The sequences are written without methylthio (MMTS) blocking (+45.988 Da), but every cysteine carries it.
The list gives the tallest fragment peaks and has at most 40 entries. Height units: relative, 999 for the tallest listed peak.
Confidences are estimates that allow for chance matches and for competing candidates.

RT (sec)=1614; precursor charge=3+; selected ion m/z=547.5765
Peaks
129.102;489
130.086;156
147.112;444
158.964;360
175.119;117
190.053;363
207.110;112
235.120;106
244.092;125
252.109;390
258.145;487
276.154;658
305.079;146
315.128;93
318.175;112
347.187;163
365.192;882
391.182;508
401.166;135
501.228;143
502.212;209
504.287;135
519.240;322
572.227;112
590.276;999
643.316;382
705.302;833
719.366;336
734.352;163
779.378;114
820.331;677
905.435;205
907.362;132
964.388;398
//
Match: LNHPSQGSDDAQDEK (confidence 99%)
Theoretical neutral mass: 1639.7074 Da
Share of listed intensity explained: 76%
Bond coverage: 10 of 14
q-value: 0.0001
Protein match: Peptide transporter PTR2 (PTR2, P32901)
Taxon: Saccharomyces cerevisiae
Annotated peaks:
y1-H2O+ 129.102
y1-NH3+ 130.086
y1+ 147.112
internal-HP 235.120
internal-QD 244.092
internal-NH 252.109
y2-H2O+ 258.145
y2+ 276.154
internal-DAQ 315.128
b3+ 365.192
y3+ 391.182
y4-H2O+ 501.228
y4-NH3+ 502.212
y4+ 519.240
internal-PSQGSD 572.227
y5+ 590.276
y6+ 705.302
b7+ 734.352
y7+ 820.331
y8+ 907.362
y9+ 964.388

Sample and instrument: Species: Saccharomyces cerevisiae. Experimental condition: material: whole cell lysate, affinity pulldown eluate; medium: YPD; time: mid-exponential phase. Protease: trypsin. Acquisition was done on Q Exactive.